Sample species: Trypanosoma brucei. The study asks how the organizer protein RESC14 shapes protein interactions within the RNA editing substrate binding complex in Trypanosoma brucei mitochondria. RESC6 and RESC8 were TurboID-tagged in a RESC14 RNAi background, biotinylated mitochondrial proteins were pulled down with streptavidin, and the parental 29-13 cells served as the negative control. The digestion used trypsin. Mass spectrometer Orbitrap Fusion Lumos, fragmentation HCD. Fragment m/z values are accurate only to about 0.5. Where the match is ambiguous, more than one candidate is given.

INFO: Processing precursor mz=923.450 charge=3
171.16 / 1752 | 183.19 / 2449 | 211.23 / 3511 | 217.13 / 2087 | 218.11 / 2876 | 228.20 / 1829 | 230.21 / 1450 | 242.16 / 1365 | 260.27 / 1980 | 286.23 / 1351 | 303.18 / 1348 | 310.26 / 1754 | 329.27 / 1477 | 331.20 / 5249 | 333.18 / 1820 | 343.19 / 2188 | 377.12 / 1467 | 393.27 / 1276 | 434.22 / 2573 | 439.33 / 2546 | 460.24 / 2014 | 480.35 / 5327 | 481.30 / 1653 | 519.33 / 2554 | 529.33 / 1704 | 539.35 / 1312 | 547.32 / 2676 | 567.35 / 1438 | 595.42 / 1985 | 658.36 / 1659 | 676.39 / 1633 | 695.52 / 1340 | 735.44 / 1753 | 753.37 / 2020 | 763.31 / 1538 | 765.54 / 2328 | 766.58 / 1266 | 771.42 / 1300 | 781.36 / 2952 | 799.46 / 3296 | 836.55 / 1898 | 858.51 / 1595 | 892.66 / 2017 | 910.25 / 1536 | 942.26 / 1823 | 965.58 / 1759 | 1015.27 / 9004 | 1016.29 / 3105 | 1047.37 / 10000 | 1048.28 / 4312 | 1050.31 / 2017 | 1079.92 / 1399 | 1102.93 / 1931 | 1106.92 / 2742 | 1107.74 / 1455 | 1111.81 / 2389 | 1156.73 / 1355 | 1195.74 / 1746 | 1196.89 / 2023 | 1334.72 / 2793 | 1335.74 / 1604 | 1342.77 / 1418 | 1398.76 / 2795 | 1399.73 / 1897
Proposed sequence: TDC[Carbamidomethyl]GLEPLVEGAKGEQM[Oxidation]TAGLDGYIK
Certainty: near certain, 99%
Runners-up: none
Modified residues: carbamidomethylation on C3 and oxidation on M17; Chemical formula: C117H190N30O43S2; Matched intensity: 41%; Cleavages seen: 14 of 25; From protein: Fructose-bisphosphate aldolase, glycosomal (ALD, P07752); Residues: 118-143; Order taken from the database: T1-D2, P7-L8, E10-G11, A12-K13, G14-T18, G20-L21, G23-Y24, I25-K26
What each peak is:
* 1047.37 = y20(2+)
* 480.35 = y4
* 799.46 = y15(2+)
* 1398.76 = y13
* 547.32 = b5
* 434.22 = b4
* 519.33 = a5
* 1111.81 = y21(2+)
* 765.54 = y7
* 217.13 = b2
* 1196.89 = y23(2+)
* 892.66 = y17(2+)
* 595.42 = y5
* 260.27 = y2
* 836.55 = y8
* 1399.73 = y13 13C
* 942.26 = y18(2+)
* 529.33 = b5-H2O
* 658.36 = b6-H2O
* 481.30 = y4 13C
* 676.39 = b6
* 858.51 = a8
* 377.12 = b3
* 766.58 = y7 13C